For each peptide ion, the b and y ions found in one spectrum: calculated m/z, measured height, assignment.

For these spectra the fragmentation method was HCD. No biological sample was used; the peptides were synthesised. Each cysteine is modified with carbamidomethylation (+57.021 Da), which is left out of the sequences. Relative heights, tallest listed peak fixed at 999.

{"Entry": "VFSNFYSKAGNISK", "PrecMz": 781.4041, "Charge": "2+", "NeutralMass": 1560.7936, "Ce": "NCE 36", "x": [147.113, 234.145, 247.144, 334.176, 347.229, 461.272, 518.293, 557.798, 589.330, 595.287, 658.336, 717.425, 804.457, 967.521, 1114.589, 1315.664], "rel_int": [591, 999, 927, 224, 216, 84, 579, 86, 800, 176, 241, 283, 893, 962, 293, 329], "ann": ["y1", "y2", "b2", "b3", "y3", "y4", "y5", "y10^2+", "y6", "b5", "y12^2+", "y7", "y8", "y9", "y10", "y12"]}

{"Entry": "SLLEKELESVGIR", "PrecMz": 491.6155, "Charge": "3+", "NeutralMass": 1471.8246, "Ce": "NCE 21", "x": [175.119, 201.123, 222.650, 266.166, 288.203, 314.207, 330.687, 345.224, 350.697, 387.229, 407.239, 443.250, 444.293, 471.761, 515.277, 515.798, 531.325, 564.811, 580.320, 593.322, 636.862, 660.367, 693.404, 700.388, 773.452, 813.472, 902.494, 942.514, 1029.546], "rel_int": [10, 203, 11, 18, 7, 23, 5, 146, 3, 4, 7, 9, 39, 23, 14, 68, 143, 6, 157, 2, 999, 41, 12, 26, 13, 21, 19, 25, 19], "ann": ["y1", "b2", "y4^2+", "y5^2+", "y2", "b3", "y6^2+", "y3", "b6^2+", "y7^2+", "b7^2+", "b4", "y4", "b8^2+", "b9^2+", "y9^2+", "y5", "b10^2+", "y10^2+", "b11^2+", "y11^2+", "y6", "y12^2+", "b6", "y7", "b7", "y8", "b8", "b9"]}

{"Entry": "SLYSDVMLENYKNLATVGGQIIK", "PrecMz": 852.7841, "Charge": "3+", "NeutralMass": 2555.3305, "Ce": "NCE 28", "x": [147.113, 187.144, 201.123, 260.197, 364.187, 558.361, 615.382, 665.314, 714.451, 759.936, 779.366, 796.355, 815.499, 824.457, 835.908, 880.999, 886.536, 946.519, 996.053, 999.620, 1053.567, 1097.083, 1149.078, 1178.615], "rel_int": [341, 235, 999, 290, 294, 192, 645, 166, 234, 189, 137, 170, 602, 411, 169, 171, 759, 606, 393, 150, 482, 796, 230, 821], "ann": ["y1", "y3^2+", "b2", "y2", "b3", "y5", "y6", "b6", "y7", "y14^2+", "b13^2+", "b7", "y8", "y15^2+", "b14^2+", "y16^2+", "y9", "y17^2+", "y18^2+", "y10", "y19^2+", "y20^2+", "b21^2+", "y21^2+"]}

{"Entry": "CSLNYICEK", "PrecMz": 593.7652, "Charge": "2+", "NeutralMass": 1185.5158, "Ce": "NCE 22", "x": [147.113, 248.070, 276.155, 361.154, 436.186, 470.234, 475.197, 549.270, 638.260, 712.333, 751.344, 826.376, 939.460, 1026.492, 1040.418], "rel_int": [147, 545, 118, 286, 550, 23, 197, 540, 147, 496, 82, 999, 858, 203, 33], "ann": ["y1", "b2", "y2", "b3", "y3", "y7^2+", "b4", "y4", "b5", "y5", "b6", "y6", "y7", "y8", "b8"]}

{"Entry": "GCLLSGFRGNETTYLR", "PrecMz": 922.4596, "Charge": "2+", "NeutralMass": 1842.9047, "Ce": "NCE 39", "x": [175.119, 218.059, 288.203, 331.143, 451.266, 552.314, 555.289, 653.362, 657.333, 782.404, 891.451, 896.447, 953.469, 1062.515, 1393.653], "rel_int": [619, 999, 83, 353, 55, 45, 40, 127, 45, 34, 80, 33, 199, 39, 34], "ann": ["y1", "b2", "y2", "b3", "y3", "y4", "y9^2+", "y5", "y11^2+", "y6", "b8", "y7", "y8", "b10", "b13"]}

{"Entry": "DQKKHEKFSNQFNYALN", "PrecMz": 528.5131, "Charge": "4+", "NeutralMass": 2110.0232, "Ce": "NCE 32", "x": [133.061, 244.093, 246.145, 372.188, 457.565, 500.283, 506.588, 521.277, 544.602, 564.793, 598.957, 621.815, 622.636, 685.844, 759.378, 766.384, 816.400, 897.932, 933.450], "rel_int": [999, 42, 155, 6, 24, 30, 45, 16, 177, 8, 117, 27, 23, 108, 106, 18, 383, 155, 167], "ann": ["y1", "b2", "y2", "b3", "b11^3+", "b4", "b12^3+", "b8^2+", "b13^3+", "b9^2+", "b14^3+", "b10^2+", "b15^3+", "b11^2+", "b12^2+", "b6", "b13^2+", "b14^2+", "b15^2+"]}

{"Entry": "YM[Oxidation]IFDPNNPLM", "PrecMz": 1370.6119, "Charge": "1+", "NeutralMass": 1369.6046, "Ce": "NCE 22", "x": [685.334, 686.285, 800.361, 897.381, 947.429, 1011.424, 1060.513, 1221.561], "rel_int": [999, 169, 447, 179, 272, 899, 125, 337], "ann": ["y6", "b5", "y7", "b7", "y8", "b8", "y9", "b10"]}

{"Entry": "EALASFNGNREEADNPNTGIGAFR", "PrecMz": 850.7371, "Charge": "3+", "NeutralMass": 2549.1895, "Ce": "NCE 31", "x": [175.119, 201.087, 314.171, 450.246, 466.751, 620.352, 733.352, 835.442, 909.430, 932.495, 966.451, 1039.986, 1046.538, 1050.983, 1083.502, 1119.020, 1161.565, 1175.562], "rel_int": [903, 897, 444, 450, 414, 397, 168, 375, 387, 999, 589, 632, 529, 744, 795, 643, 436, 350], "ann": ["y1", "b2", "b3", "y4", "y9^2+", "y6", "b7", "y8", "y17^2+", "y9", "y18^2+", "y19^2+", "y10", "b20^2+", "y20^2+", "y21^2+", "y11", "y22^2+"]}

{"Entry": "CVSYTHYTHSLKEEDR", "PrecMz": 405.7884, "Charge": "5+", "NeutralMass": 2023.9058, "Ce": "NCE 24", "x": [175.119, 260.106, 290.146, 338.667, 395.209, 419.188, 426.542, 438.725, 472.229, 505.911, 507.254, 548.231, 560.266, 589.276, 639.310, 676.326, 707.839, 758.363, 876.442], "rel_int": [222, 129, 69, 132, 150, 113, 167, 474, 570, 999, 328, 267, 445, 827, 444, 189, 77, 86, 56], "ann": ["y1", "b2", "y2", "y5^2+", "y6^2+", "y3", "y10^3+", "y7^2+", "y11^3+", "y12^3+", "y8^2+", "y4", "y13^3+", "y14^3+", "y10^2+", "y5", "y11^2+", "y12^2+", "y7"]}

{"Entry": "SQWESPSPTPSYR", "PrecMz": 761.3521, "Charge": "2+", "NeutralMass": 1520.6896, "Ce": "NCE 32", "x": [175.119, 216.098, 338.182, 360.687, 402.177, 425.214, 452.730, 496.246, 522.267, 531.220, 618.252, 623.315, 720.367, 807.400, 904.452, 991.484, 1120.527, 1306.606], "rel_int": [34, 452, 10, 17, 145, 6, 29, 26, 194, 91, 46, 19, 209, 91, 999, 640, 298, 222], "ann": ["y1", "b2", "y2", "y6^2+", "b3", "y3", "y8^2+", "y9^2+", "y4", "b4", "b5", "y5", "y6", "y7", "y8", "y9", "y10", "y11"]}